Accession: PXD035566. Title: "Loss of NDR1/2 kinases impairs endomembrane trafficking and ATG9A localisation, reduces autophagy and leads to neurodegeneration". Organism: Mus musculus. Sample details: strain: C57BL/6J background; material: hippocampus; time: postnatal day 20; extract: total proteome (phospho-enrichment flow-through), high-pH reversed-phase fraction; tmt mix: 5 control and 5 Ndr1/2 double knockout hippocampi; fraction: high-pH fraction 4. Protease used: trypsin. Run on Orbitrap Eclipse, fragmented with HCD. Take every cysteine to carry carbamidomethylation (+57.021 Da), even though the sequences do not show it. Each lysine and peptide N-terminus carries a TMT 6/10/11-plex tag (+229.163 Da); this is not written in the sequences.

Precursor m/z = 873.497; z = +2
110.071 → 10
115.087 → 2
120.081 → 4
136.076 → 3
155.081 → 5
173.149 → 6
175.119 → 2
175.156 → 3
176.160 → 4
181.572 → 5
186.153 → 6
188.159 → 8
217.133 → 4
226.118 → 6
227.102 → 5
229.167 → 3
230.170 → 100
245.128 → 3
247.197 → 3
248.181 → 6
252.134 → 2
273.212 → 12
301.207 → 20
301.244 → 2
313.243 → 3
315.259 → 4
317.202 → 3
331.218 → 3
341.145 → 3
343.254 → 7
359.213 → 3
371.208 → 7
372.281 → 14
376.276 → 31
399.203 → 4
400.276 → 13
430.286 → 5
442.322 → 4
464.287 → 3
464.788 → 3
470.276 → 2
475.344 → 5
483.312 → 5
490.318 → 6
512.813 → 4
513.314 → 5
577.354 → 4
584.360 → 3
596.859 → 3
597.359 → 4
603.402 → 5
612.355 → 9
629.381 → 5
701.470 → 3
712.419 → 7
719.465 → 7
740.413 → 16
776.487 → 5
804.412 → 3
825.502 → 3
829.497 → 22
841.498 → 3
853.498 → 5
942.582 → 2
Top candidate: AVM[Oxidation]EQIPEINK
Confidence: very high
Molecular formula: C71[13C]8H134N16[15N]2O23S; Share of listed intensity explained: 56%; Bond coverage: 7 of 10; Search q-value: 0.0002; Taxon: Mus musculus; Precursor neutral mass: 1744.979 Da
Fragment ions:
y1: 376.276
y2: 490.318
y3: 603.402
y5: 829.497
y6: 942.582
b1: 301.207
b2: 400.276
b5: 804.412
b3-CH4SO: 483.312
b4-CH4SO: 612.355
b5-CH4SO: 740.413
b6-CH4SO: 853.498
a1: 273.212
a2: 372.281
precursor-CH4SO(2+): 841.498
whole tag: 230.170